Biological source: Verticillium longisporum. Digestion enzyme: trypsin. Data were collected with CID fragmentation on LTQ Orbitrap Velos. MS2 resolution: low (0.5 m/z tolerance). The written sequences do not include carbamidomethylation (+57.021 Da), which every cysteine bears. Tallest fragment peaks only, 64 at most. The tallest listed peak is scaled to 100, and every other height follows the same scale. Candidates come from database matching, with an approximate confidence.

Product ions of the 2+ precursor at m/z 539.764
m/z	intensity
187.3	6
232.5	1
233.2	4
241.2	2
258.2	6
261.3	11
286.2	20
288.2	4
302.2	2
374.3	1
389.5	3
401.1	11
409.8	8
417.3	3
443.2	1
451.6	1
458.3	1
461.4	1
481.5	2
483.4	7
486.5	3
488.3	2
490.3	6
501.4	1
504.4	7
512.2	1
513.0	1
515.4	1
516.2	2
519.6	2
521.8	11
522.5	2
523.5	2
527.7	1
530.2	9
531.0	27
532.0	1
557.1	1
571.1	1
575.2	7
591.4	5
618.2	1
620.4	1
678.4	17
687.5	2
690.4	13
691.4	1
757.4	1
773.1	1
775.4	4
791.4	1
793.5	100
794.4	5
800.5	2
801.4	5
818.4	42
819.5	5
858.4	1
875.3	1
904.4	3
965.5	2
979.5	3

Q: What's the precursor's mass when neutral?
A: Subtract 1.00728 from the m/z and multiply the result by 2: 1077.513 Da.

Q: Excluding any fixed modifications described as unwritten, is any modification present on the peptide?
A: Yes. To report: oxidation on M2.

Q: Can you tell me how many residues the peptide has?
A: Residues: 9.

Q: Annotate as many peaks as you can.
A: 288.2 is y2; 818.4 is y7; 409.8 is y7^2; 483.4 is y8^2; 261.3 is b2; 904.4 is b8; 800.5 is y7-H2O; 801.4 is y7-NH3; 233.2 is a2; 531.0 is prec-H2O^2; 819.5 is y7 iso1

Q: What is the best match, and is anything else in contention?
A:
  LM(ox)NEAESLR, probability 99%

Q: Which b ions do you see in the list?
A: b2 and b8.

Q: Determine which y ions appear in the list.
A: y2, y7 and y8.

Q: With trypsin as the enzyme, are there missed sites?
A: No, none.

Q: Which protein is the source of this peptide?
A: ALIX V-shaped domain-containing protein (BN1708_000200, A0A0G4KD21), residues 55 to 63 (shared; other genes: 5).